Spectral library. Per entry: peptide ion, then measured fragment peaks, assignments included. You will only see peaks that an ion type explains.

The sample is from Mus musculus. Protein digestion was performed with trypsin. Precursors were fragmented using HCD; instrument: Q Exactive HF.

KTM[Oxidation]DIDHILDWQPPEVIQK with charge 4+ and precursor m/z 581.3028
BEGIN PEAKS
• [110.072,46.8%] imm. H
• [129.103,66.0%] y1-H2O
• [130.087,12.5%] y1-NH3
• [147.113,14.9%] y1
• [159.092,96.7%] imm. W
• [185.165,20.6%] int(VI-CO)
• [195.113,12.6%] int(PP)
• [199.108,13.2%] int(PE-CO)
• [201.124,9.8%] int(DI-CO)
• [213.160,8.6%] int(VI)
• [227.103,47.0%] int(PE)
• [229.119,10.9%] int(DI)
• [242.150,10.4%] int(IQ)
• [257.161,16.9%] y2-H2O
• [258.145,27.7%] y2-NH3
• [275.172,17.4%] y2
• [324.156,27.8%] int(PPE)
• [326.171,55.3%] int(PEV)
• [357.214,8.0%] y6++
• [366.178,12.0%] int(IDH)
• [388.256,19.3%] y3
• [405.740,30.0%] y7++
• [415.198,25.5%] int(LDW)
• [423.224,47.9%] int(PPEV)
• [429.195,60.2%] b7++
• [439.256,15.4%] int(PEVI)
• [479.262,9.5%] int(IDHI)
• [485.738,20.1%] b8++
• [487.325,21.8%] y4
• [492.213,8.6%] b4
• [536.309,29.3%] int(PPEVI)
• [542.281,12.1%] b9++
• [599.793,59.8%] b10++
• [616.368,12.1%] y5
• [656.326,8.5%] b6-CH4SO
• [664.369,11.1%] int(PPEVIQ)
• [713.420,68.5%] y6
• [720.325,35.4%] b6
• [793.385,18.4%] b7-CH4SO
• [810.474,100.0%] y7
• [857.384,47.1%] b7
• [970.470,10.0%] b8
END PEAKS
Confidence: 99%

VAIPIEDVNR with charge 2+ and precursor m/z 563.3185
BEGIN PEAKS
• [143.118,21.0%] a2
• [158.093,18.2%] y1-NH3
• [171.113,33.5%] b2
• [175.119,55.9%] y1
• [388.230,30.1%] y3
• [421.722,13.7%] y7++
• [503.259,18.4%] y4
• [632.301,51.2%] y5
• [745.385,27.6%] y6
• [842.438,100.0%] y7
END PEAKS
Confidence: 99%

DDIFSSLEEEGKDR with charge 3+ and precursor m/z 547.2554
BEGIN PEAKS
• [120.081,100.0%] imm. F
• [158.092,15.0%] y1-NH3
• [175.119,97.2%] y1
• [203.066,25.9%] a2
• [231.062,25.1%] b2
• [475.264,24.7%] y4
• [604.305,16.5%] y5
• [733.350,30.7%] y6
• [862.392,42.9%] y7
• [975.473,11.0%] y8
• [976.479,13.6%] y8 iso1
END PEAKS
Confidence: 99%